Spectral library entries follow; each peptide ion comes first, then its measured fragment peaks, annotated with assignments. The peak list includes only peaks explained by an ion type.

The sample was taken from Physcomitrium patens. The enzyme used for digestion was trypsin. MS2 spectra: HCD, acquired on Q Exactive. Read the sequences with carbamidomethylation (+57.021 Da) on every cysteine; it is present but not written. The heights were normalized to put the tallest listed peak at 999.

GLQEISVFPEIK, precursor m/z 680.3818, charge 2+
101.0712 396 imm Q
120.0809 406 imm F
143.1178 528 a2
147.1129 258 y1
171.1123 282 b2
227.1024 269 internal-PE
258.1071 328 internal-QE
260.1958 231 y2
299.1710 210 b3
428.2137 275 b4
486.2942 999 y4
586.3237 272 y10-18^2
819.4537 422 y7
932.5394 489 y8
Posterior probability: 99%

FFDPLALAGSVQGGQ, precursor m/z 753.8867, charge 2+
101.0714 210 imm Q
120.0808 950 imm F
130.0498 598 y1-17
147.0763 957 y1
186.0875 212 y2-18
187.0712 319 y2-17
204.0978 348 y2
243.1087 211 y3-18
261.1189 356 y3
267.1486 232 a2
282.1810 999 internal-PLA
295.1437 143 b2
297.1568 266 internal-SVQ-18
315.1660 177 internal-SVQ
371.1668 394 y4-18
389.1768 599 y4
395.2651 298 internal-PLAL
397.2078 211 internal-DPLA
410.1707 310 b3
488.2459 147 y5
632.2961 129 y7
691.3400 292 b6
703.3384 469 y8
804.4310 328 b7
816.4193 135 y9
Posterior probability: 99%

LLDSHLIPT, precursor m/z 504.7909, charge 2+
199.1805 189 a2
217.1184 999 y2
227.1764 73 b2
453.2087 213 internal-LDSH
538.2983 68 a5
548.2906 69 b5-18
566.2922 266 b5
651.3846 102 a6
679.3822 340 b6
792.4542 110 b7
Posterior probability: 95%

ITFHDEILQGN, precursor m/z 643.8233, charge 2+
101.0712 235 imm Q
120.0808 281 imm F
133.0609 763 y1
173.0554 686 y2-17
187.1436 193 a2
190.0816 257 y2
197.1284 251 b2-18
215.1388 991 b2
242.1501 178 internal-LQ
300.1310 202 y3-18
301.1130 186 y3-17
743.3403 766 b6
828.4225 268 a7
856.4250 999 b7
969.5015 227 b8
Posterior probability: 99%